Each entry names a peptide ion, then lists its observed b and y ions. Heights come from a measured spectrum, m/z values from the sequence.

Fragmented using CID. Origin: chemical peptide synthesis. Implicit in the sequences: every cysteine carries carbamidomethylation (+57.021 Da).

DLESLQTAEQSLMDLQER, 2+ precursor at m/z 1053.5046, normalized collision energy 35
304.162	4 <y2>;
358.161	3 <b3>;
432.220	38 <y3>;
445.193	3 <b4>;
545.304	40 <y4>;
558.277	10 <b5>;
624.798	1 <y10++>;
660.331	100 <y5>;
686.336	10 <b6>;
774.870	5 <y13++>;
787.383	16 <b7>;
791.372	84 <y6>;
831.412	6 <y14++>;
858.420	23 <b8>;
874.928	5 <y15++>;
904.456	40 <y7>;
939.449	3 <y16++>;
987.463	24 <b9>;
991.488	82 <y8>;
995.991	1 <y17++>;
1115.521	21 <b10>;
1119.546	51 <y9>;
1202.554	18 <b11>;
1248.589	78 <y10>;
1315.638	19 <b12>;
1319.626	47 <y11>;
1420.674	55 <y12>;
1446.678	35 <b13>;
1548.732	27 <y13>;
1561.705	13 <b14>;
1661.816	3 <y14>;
1674.789	23 <b15>;
1748.848	3 <y15>;
1802.848	10 <b16>;
1931.890	6 <b17>

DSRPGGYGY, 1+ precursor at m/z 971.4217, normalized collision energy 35
359.167	2 <b3>;
613.262	12 <y6>;
769.363	2 <y7>;
790.348	3 <b8>;
856.395	100 <y8>

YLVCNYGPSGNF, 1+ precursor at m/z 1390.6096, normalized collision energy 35
424.183	3 <y4>;
521.235	37 <y5>;
536.254	3 <b4>;
578.257	100 <y6>;
650.297	5 <b5>;
741.320	74 <y7>;
813.360	47 <b6>;
855.363	41 <y8>;
870.381	25 <b7>;
967.434	3 <b8>;
1015.394	81 <y9>;
1054.466	13 <b9>;
1111.488	19 <b10>;
1114.462	32 <y10>;
1225.531	74 <b11>;
1227.546	2 <y11>

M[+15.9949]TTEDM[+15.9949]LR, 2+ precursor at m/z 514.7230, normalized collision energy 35
249.090	70 <b2>;
288.203	20 <y2>;
435.238	40 <y3>;
479.181	30 <b4>;
550.265	40 <y4>;
594.208	20 <b5>;
679.308	50 <y5>;
780.356	100 <y6>;
881.403	10 <y7>

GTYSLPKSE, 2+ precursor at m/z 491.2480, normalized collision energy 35
148.060	2 <y1>;
159.076	1 <b2>;
235.092	2 <y2>;
322.140	2 <b3>;
363.187	2 <y3>;
409.172	7 <b4>;
412.213	20 <y7++>;
417.721	2 <b8++>;
460.240	100 <y4>;
522.256	26 <b5>;
573.324	14 <y5>;
619.309	1 <b6>;
660.356	20 <y6>;
747.404	2 <b7>;
823.420	8 <y7>;
834.436	10 <b8>

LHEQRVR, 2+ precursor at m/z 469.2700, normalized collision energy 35
175.119	26 <y1>;
251.150	82 <b2>;
274.187	9 <y2>;
279.677	21 <y4++>;
344.198	12 <y5++>;
380.193	62 <b3>;
382.214	18 <b6++>;
412.728	100 <y6++>;
430.288	9 <y3>;
558.347	68 <y4>;
664.353	18 <b5>;
687.390	38 <y5>;
763.421	38 <b6>

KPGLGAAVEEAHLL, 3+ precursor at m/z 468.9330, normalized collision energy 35
226.155	2 <b2>;
227.145	6 <y4++>;
245.186	5 <y2>;
283.176	7 <b3>;
291.666	4 <y5++>;
298.182	9 <b7++>;
347.716	56 <b8++>;
356.187	45 <y6++>;
382.245	12 <y3>;
396.261	18 <b4>;
405.721	48 <y7++>;
412.237	49 <b9++>;
441.240	35 <y8++>;
453.282	38 <y4>;
476.759	6 <y9++>;
512.277	5 <b11++>;
524.319	10 <b6>;
561.811	8 <y11++>;
580.807	17 <b12++>;
582.325	67 <y5>;
590.322	9 <y12++>;
595.356	60 <b7>;
637.349	62 <b13++>;
638.848	74 <y13++>;
694.425	39 <b8>;
711.367	100 <y6>;
810.436	6 <y7>;
823.467	6 <b9>

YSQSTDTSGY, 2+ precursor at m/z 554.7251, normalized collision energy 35
182.081	20 <y1>;
239.103	16 <y2>;
251.103	2 <b2>;
326.135	19 <y3>;
379.161	12 <b3>;
427.182	40 <y4>;
466.193	21 <b4>;
542.209	100 <y5>;
567.241	46 <b5>;
643.257	27 <y6>;
682.268	39 <b6>;
730.289	18 <y7>;
783.316	24 <b7>;
870.348	15 <b8>;
927.369	26 <b9>

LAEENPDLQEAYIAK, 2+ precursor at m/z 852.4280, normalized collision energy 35
314.171	2 <b3>;
331.234	5 <y3>;
443.214	4 <b4>;
468.263	1 <y8++>;
494.297	10 <y4>;
557.257	17 <b5>;
565.334	6 <y5>;
574.303	5 <y10++>;
631.325	3 <y11++>;
654.309	2 <b6>;
694.377	11 <y6>;
695.846	4 <y12++>;
760.367	8 <y13++>;
769.336	3 <b7>;
795.886	2 <y14++>;
822.436	15 <y7>;
882.420	4 <b8>;
935.520	6 <y8>;
1010.479	5 <b9>;
1050.547	6 <y9>;
1139.521	2 <b10>;
1147.599	100 <y10>;
1210.559	5 <b11>;
1261.642	25 <y11>;
1373.622	6 <b12>;
1390.685	7 <y12>;
1486.706	6 <b13>;
1519.728	1 <y13>;
1557.743	2 <b14>